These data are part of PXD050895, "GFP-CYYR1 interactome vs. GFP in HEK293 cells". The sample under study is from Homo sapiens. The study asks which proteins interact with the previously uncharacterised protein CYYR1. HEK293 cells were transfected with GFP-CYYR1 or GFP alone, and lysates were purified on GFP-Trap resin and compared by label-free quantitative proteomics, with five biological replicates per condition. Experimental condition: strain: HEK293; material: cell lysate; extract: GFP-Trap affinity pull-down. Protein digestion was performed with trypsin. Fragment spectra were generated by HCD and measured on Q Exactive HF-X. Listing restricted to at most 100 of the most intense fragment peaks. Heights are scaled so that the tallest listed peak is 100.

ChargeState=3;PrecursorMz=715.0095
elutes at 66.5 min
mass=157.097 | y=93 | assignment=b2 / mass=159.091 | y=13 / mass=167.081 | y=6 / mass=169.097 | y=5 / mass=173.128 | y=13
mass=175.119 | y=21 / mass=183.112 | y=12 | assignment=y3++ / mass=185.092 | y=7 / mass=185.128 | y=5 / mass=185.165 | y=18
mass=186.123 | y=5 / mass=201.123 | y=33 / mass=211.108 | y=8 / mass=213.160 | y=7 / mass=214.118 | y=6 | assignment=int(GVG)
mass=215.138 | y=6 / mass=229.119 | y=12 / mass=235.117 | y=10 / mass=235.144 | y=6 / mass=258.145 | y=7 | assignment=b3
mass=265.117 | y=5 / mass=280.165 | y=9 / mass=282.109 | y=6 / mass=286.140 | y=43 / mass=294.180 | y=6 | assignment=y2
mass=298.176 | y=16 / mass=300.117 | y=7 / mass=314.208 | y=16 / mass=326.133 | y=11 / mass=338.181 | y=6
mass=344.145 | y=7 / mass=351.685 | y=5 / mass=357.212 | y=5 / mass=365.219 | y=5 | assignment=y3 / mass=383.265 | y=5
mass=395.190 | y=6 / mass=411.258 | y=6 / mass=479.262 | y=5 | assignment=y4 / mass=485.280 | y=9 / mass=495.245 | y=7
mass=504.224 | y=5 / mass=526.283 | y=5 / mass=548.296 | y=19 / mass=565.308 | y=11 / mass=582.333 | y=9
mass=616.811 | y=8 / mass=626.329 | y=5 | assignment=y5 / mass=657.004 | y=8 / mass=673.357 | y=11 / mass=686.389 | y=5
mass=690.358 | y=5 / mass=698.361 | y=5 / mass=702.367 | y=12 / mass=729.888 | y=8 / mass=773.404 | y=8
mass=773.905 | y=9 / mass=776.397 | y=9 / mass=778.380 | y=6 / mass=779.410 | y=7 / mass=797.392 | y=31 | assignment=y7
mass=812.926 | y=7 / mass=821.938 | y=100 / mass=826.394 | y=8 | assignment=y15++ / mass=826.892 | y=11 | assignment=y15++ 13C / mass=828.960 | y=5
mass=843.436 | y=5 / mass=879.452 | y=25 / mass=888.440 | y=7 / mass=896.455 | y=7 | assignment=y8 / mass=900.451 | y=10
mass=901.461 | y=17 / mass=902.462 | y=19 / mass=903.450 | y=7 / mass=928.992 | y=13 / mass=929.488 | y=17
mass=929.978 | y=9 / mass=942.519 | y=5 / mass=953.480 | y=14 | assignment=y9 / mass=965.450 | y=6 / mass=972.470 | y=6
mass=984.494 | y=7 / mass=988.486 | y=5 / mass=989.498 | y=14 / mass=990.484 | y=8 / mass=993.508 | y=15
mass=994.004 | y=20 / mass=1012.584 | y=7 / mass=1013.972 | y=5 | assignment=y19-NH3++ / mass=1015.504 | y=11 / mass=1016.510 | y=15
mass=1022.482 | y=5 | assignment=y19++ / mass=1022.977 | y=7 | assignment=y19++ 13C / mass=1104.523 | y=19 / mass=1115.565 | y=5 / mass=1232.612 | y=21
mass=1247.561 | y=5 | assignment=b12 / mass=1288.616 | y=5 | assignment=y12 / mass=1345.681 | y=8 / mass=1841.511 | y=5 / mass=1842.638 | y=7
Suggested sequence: VGTSFPHESTFGVGNFNAFK 0.99
Elemental formula: C99H139N25O29
Precursor mass error: -4.8 ppm
Matched intensity: 20%
Bonds covered: 12 of 19
From protein: Vasculin (GPBP1, Q86WP2)
Residues: 234-253
Residues the ladder does not order: S4-F5, P6-E8, S9-F11, G14-N15, F19-K20
Probable co-eluting peptide: GVEVDPSLIKDTWHQVYR (3+, m/z 714.70): y1 175.119, b3 286.140, y2 338.181, y4 565.308, y5 702.367, y6 888.440, y7 989.498, y8 1104.523, y9 1232.612